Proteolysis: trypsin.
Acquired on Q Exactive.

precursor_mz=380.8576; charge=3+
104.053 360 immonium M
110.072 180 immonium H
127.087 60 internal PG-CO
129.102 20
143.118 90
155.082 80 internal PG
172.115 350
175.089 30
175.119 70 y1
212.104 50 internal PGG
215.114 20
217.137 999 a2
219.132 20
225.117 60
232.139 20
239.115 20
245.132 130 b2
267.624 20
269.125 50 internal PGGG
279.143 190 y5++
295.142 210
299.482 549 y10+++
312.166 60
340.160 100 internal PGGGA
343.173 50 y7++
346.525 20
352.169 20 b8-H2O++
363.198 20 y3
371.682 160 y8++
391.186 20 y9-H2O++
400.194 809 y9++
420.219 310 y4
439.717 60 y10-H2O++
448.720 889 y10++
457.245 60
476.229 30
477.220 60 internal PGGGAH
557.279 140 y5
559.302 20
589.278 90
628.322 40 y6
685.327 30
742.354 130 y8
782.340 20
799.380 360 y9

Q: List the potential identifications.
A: MLPGGGAHGSTR, 0.99